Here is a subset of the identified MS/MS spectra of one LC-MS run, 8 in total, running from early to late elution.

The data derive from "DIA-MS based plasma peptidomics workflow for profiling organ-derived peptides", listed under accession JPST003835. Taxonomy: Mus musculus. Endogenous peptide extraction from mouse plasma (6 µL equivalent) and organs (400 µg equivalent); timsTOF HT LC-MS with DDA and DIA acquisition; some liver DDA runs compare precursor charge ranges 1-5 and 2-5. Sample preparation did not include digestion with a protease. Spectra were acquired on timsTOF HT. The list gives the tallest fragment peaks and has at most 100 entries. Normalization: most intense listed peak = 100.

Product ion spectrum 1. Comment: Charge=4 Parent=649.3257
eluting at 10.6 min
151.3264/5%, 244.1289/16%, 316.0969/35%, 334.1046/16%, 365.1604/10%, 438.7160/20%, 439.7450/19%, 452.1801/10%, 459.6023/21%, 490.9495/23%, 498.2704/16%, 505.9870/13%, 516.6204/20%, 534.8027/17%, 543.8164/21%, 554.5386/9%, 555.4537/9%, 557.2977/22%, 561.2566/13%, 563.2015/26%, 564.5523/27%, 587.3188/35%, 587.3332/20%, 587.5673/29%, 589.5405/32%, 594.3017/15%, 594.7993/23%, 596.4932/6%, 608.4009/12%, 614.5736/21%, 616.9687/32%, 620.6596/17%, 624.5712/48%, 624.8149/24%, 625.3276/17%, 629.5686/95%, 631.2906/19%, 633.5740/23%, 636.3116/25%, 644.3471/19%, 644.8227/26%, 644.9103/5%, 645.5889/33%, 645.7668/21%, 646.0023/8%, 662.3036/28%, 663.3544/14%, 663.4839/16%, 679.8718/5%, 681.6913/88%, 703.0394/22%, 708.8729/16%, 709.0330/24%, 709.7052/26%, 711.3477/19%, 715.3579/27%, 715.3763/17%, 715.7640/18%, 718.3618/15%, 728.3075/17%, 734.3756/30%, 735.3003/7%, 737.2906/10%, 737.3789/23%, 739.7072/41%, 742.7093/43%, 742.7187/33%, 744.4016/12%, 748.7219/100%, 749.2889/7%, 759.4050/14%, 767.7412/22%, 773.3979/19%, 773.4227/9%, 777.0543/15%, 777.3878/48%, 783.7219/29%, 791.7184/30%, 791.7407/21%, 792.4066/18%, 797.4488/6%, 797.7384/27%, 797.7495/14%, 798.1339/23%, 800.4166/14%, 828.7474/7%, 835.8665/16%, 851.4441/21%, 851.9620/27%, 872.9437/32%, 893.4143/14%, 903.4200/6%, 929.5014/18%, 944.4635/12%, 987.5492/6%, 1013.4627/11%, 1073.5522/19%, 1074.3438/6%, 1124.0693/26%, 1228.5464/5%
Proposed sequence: DKGDKKTITVSQDEGVRPSTTM(+15.99)QG [99%]
Mods: oxidation on M22 | Bond coverage: 12 of 23
Fragment assignments: b2 at 244.1289 | y3-NH3 at 334.1046 | y4 at 452.1801 | b10-H2O(2+) at 534.8027 | b10(2+) at 543.8164 | b11(2+) at 587.3332 | parent-H2O(4+) at 644.8227 | b13(2+) at 708.8729 | b21(3+) at 748.7219 | b14(2+) at 773.3979 | b7 at 773.4227 | b22(3+) at 797.7384 | b16(2+) at 851.4441 | y8 at 893.4143 | b17(2+) at 929.5014 | b9 at 987.5492

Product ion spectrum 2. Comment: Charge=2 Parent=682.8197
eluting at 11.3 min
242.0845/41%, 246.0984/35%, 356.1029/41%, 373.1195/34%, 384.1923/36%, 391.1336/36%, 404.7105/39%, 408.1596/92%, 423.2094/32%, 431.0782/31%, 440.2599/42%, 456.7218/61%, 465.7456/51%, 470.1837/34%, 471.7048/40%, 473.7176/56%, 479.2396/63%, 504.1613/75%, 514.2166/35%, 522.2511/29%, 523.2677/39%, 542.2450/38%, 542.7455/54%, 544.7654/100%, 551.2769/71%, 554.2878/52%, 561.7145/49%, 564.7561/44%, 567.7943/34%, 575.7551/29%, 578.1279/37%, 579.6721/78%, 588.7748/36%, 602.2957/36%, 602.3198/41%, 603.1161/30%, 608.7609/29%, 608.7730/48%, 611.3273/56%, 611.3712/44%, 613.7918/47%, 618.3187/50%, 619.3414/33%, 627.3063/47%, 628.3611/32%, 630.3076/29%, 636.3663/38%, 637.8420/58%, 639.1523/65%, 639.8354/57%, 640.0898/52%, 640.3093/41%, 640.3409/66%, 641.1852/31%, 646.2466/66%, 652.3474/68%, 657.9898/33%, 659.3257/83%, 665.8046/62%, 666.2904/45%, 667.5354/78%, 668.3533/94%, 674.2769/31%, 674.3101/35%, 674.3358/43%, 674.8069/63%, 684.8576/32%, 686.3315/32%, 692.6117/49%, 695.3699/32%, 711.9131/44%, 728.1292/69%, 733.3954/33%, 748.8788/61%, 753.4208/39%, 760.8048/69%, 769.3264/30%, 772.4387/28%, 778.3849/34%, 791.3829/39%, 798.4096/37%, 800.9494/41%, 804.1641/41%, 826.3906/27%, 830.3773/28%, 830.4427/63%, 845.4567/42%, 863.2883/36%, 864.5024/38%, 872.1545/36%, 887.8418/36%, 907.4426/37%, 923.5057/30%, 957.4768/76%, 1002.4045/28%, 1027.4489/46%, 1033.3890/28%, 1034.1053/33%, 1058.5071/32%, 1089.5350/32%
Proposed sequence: HQKEYSAIMNGS [90%]
Mods: none | Bond coverage: 5 of 11 | From protein: FGGY carbohydrate kinase domain-containing protein (Fggy, A2AJL3)
Fragment assignments: y4-NH3 at 391.1336 | y4 at 408.1596 | b8(2+) at 479.2396 | b4 at 523.2677 | b9(2+) at 544.7654 | b11(2+) at 630.3076 | parent-NH3(2+) at 674.3101 | b5 at 686.3315 | b7-H2O at 826.3906 | b8 at 957.4768

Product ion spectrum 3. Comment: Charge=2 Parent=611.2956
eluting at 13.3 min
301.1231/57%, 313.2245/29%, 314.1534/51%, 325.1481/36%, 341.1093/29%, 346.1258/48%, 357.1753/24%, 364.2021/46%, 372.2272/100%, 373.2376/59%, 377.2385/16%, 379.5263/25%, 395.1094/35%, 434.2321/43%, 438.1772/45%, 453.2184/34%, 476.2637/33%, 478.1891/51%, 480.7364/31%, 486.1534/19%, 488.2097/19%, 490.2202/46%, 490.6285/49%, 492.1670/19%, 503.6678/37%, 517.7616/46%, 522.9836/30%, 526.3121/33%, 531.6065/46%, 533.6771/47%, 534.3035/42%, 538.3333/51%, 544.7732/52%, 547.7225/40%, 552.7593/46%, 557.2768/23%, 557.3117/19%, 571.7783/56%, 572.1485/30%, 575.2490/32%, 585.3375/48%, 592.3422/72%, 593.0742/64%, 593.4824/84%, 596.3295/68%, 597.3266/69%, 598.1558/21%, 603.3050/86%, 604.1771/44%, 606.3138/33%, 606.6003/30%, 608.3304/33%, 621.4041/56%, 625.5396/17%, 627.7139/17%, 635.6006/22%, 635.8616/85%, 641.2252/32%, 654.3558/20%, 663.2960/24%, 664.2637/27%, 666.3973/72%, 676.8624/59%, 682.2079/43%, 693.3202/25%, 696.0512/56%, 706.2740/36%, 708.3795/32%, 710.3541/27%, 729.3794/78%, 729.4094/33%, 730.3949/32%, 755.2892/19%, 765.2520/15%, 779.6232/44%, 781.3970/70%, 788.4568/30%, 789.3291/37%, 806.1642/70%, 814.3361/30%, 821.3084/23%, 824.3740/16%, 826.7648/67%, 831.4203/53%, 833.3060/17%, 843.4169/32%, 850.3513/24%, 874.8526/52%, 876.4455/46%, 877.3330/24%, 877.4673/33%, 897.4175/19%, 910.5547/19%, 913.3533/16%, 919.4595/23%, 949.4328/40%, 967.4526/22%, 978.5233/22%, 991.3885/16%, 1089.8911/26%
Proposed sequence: DETFGSNVPKQ [90%]
Mods: none | Bond coverage: 4 of 10 | From protein: Elongation factor G, mitochondrial (Gfm1, Q8K0D5)
Fragment assignments: b3 at 346.1258 | y3 at 372.2272 | y9-NH3(2+) at 480.7364 | y10-H2O(2+) at 544.7732 | y5 at 585.3375 | y6-H2O at 654.3558 | y7 at 729.3794 | b8 at 850.3513 | y8 at 876.4455

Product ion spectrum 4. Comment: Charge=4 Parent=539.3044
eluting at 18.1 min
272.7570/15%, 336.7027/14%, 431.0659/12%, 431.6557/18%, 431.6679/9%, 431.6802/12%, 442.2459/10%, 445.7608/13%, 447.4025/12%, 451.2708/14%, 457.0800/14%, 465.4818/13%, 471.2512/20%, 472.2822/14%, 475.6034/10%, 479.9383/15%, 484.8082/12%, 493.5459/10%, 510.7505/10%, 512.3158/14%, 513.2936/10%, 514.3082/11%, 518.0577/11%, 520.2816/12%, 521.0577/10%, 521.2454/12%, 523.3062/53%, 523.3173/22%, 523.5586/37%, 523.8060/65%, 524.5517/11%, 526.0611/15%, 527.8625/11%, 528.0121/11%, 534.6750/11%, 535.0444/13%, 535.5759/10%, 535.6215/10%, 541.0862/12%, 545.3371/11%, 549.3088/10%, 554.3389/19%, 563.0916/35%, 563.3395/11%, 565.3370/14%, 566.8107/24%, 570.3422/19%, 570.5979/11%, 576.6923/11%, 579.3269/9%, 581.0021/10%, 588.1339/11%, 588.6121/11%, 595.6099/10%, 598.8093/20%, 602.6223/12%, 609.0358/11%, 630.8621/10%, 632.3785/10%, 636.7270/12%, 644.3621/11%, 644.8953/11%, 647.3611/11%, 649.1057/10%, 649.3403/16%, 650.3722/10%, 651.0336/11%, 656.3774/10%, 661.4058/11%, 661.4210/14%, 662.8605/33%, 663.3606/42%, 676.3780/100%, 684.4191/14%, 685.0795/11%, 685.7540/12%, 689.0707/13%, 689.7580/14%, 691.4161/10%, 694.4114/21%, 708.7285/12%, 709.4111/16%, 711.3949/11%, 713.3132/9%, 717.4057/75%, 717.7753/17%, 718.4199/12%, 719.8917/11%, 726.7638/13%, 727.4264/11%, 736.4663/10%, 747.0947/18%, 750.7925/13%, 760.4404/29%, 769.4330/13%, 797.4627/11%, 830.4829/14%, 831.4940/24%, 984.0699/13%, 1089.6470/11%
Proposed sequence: NVRALYIKSTM(+15.99)GKPQRLY [99%]
Mods: oxidation on M11 | Bond coverage: 9 of 17 | From protein: Large ribosomal subunit protein uL1 (Rpl10a, P53026)
Fragment assignments: y11(3+) at 442.2459 | y3 at 451.2708 | y12(3+) at 479.9383 | b9-H2O(2+) at 514.3082 | b9(2+) at 523.3062 | b9(2+) M+1 at 523.8060 | parent-NH3(4+) at 535.0444 | b5 at 554.3389 | y10-CH4SO(2+) at 566.8107 | y4 at 579.3269 | y10(2+) at 598.8093 | y11-CH4SO(2+) at 630.8621 | b11(2+) at 647.3611 | y11(2+) at 662.8605 | y11(2+) M+1 at 663.3606 | y5 at 676.3780 | b6 at 717.4057 | b7 at 830.4829

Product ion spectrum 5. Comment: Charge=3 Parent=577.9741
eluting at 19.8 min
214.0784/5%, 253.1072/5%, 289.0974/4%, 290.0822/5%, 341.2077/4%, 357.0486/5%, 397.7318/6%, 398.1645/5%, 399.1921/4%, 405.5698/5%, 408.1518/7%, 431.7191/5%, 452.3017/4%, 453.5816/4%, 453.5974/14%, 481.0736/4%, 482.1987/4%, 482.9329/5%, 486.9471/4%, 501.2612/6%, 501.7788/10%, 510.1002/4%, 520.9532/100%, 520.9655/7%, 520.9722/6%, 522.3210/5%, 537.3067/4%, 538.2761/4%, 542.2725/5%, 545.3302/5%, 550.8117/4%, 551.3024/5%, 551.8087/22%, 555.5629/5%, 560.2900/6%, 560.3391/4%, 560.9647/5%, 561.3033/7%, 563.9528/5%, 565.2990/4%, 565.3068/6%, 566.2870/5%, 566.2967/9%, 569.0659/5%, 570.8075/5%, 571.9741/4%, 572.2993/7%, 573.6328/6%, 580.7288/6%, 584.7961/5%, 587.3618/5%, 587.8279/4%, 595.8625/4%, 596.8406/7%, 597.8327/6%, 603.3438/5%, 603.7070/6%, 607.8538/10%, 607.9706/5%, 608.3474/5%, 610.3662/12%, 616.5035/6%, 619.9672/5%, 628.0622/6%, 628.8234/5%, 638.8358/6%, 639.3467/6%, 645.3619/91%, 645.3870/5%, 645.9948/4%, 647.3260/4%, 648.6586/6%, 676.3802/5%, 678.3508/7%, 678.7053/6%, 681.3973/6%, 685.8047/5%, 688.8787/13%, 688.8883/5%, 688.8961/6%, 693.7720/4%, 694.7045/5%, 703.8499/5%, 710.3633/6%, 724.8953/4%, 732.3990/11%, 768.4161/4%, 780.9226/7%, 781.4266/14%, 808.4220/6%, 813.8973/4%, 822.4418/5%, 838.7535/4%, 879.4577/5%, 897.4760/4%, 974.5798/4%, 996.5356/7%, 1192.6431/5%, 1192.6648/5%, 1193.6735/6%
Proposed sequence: GNPSSPPVVDTAHGKVLG [99%]
Mods: none | Bond coverage: 9 of 17 | From protein: Carboxylesterase 1F (Ces1f, Q91WU0)
Fragment assignments: y7(2+) at 341.2077 | y16(3+) at 520.9532 | internal-PSSPPV at 565.2990 | parent-H2O(3+) at 571.9741 | parent-NH3(3+) at 572.2993 | y12-H2O(2+) at 587.8279 | y12(2+) at 596.8406 | y6 at 610.3662 | y13(2+) at 645.3619 | y7 at 681.3973 | y14(2+) at 688.8787 | y15(2+) at 732.3990 | y16(2+) at 780.9226 | y16(2+) M+1 at 781.4266 | y9-H2O at 879.4577 | y9 at 897.4760 | y10 at 996.5356 | y12 at 1192.6648 | y12 M+1 at 1193.6735

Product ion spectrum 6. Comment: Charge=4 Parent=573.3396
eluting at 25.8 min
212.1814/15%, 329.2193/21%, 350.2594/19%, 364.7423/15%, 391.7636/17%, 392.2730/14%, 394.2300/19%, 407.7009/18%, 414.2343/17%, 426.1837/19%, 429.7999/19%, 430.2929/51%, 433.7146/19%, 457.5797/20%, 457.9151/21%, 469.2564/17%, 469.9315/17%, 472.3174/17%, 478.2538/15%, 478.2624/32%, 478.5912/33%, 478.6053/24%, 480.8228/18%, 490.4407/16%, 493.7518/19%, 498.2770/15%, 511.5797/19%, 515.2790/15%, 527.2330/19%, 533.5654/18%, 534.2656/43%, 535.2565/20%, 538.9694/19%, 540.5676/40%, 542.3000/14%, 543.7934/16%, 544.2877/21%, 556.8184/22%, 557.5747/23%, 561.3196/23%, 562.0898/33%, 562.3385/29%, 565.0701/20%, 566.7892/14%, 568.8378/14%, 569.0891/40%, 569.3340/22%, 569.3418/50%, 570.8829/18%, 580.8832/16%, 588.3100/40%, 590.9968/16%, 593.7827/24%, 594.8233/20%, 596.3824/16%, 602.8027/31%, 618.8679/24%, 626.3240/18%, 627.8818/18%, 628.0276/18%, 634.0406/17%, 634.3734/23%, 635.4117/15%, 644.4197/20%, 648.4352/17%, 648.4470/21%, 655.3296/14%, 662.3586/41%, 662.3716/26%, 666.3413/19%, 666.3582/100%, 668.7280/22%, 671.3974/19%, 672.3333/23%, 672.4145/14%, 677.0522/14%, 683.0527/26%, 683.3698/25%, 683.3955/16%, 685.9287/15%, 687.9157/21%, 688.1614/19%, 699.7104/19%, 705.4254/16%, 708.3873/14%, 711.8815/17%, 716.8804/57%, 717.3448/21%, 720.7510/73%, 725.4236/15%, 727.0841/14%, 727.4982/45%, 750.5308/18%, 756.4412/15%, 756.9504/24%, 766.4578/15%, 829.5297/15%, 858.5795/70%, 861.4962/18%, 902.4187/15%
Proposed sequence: RVYDKVQNEAKTPLKKFLL [90%]
Mods: none | Bond coverage: 7 of 18 | From protein: Long-chain-fatty-acid--CoA ligase 5 (Acsl5, Q8JZR0)
Fragment assignments: y7(2+) at 429.7999 | b12(3+) at 478.2538 | b8-NH3(2+) at 493.7518 | b4 at 534.2656 | b9(2+) at 566.7892 | parent-H2O(4+) at 568.8378 | parent-NH3(4+) at 569.0891 | parent-NH3(4+) M+1 at 569.3418 | y10-H2O(2+) at 570.8829 | b15(3+) at 590.9968 | y5 at 648.4470 | b5 at 662.3586 | b11(2+) at 666.3582 | b12(2+) at 716.8804 | y13-H2O(2+) at 756.4412 | y13-NH3(2+) at 756.9504 | y7 at 858.5795

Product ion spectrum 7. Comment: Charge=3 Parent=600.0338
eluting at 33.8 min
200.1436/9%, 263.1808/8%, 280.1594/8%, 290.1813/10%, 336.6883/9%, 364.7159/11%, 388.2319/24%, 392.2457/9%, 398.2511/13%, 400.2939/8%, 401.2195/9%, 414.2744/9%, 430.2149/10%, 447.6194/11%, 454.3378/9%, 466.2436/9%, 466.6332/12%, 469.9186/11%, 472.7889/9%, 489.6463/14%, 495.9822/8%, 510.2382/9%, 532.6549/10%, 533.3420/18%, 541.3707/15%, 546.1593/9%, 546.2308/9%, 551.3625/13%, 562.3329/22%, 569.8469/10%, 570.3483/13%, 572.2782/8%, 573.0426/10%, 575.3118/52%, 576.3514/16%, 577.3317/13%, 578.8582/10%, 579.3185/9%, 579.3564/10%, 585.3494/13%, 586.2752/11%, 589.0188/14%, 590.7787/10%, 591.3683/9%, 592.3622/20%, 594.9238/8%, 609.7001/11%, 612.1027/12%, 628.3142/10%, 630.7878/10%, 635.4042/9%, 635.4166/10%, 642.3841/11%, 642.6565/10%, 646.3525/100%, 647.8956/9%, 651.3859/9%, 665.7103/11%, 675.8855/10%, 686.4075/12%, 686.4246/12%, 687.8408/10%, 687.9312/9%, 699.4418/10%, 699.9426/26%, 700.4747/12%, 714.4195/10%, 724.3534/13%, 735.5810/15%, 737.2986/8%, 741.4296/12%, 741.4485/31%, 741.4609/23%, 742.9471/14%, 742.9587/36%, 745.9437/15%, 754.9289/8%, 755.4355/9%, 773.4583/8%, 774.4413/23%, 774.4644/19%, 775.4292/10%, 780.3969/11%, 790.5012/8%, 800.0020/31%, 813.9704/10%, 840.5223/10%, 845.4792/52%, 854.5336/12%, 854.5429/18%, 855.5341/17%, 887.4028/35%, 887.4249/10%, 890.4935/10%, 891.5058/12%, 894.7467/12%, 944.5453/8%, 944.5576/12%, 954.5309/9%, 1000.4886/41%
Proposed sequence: AELSKLVIVAKAARSEL [99%]
Mods: none | Bond coverage: 12 of 16 | From protein: Myeloid-derived growth factor (Mydgf, Q9CPT4)
Fragment assignments: internal-KLVI at 454.3378 | y9(2+) at 472.7889 | y11-H2O(2+) at 569.8469 | y11-NH3(2+) at 570.3483 | y5 at 575.3118 | y16(3+) at 576.3514 | y11(2+) at 578.8582 | y11(2+) M+1 at 579.3564 | y12(2+) at 635.4042 | b6 at 642.3841 | y6 at 646.3525 | b13(2+) at 647.8956 | y13(2+) at 699.4418 | b7 at 741.4485 | y14(2+) at 742.9587 | y7 at 774.4413 | y15-H2O(2+) at 790.5012 | y8 at 845.4792 | b8 at 854.5336 | y9 at 944.5576

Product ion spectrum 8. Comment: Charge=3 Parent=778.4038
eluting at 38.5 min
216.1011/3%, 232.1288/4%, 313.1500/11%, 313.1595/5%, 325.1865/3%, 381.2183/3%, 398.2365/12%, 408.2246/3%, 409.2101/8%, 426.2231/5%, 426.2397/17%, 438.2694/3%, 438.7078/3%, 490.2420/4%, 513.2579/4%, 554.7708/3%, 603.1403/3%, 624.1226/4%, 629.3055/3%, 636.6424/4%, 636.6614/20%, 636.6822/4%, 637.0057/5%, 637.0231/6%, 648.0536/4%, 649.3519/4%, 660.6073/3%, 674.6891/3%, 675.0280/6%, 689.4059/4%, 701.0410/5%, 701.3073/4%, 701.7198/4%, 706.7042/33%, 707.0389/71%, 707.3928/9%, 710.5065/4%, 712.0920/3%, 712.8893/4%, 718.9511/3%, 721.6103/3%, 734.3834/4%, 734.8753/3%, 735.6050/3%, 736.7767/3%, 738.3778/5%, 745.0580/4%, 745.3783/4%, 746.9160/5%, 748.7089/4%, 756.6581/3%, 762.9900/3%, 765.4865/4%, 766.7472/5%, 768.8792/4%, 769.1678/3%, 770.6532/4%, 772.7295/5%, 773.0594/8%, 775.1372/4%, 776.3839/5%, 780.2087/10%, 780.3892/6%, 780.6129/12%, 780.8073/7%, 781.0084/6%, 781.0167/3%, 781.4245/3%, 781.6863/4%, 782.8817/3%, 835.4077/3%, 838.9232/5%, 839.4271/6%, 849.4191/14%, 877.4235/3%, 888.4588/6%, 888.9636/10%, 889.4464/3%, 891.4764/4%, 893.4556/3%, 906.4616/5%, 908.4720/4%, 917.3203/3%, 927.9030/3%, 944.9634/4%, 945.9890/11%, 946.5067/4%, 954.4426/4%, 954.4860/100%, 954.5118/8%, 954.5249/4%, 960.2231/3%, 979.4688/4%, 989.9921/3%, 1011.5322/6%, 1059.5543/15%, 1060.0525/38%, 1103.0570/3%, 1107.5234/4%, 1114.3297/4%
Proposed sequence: TNPLPIGGLSYIQGHTDSHLVN [90%]
Mods: none | Bond coverage: 7 of 21 | From protein: Medium-chain acyl-CoA ligase ACSF2, mitochondrial (Acsf2, Q8VCW8)
Fragment assignments: b2 at 216.1011 | y2 at 232.1288 | b3 at 313.1500 | internal-NPL at 325.1865 | b4-H2O at 408.2246 | b4-NH3 at 409.2101 | b4 at 426.2397 | y9(2+) at 490.2420 | y20(3+) at 706.7042 | y20(3+) M+1 at 707.0389 | parent-NH3(3+) at 772.7295 | parent-NH3(3+) M+1 at 773.0594 | y16(2+) at 849.4191 | y18-NH3(2+) at 945.9890 | y18(2+) at 954.4860 | y9 at 979.4688 | y20(2+) at 1059.5543 | y10 at 1107.5234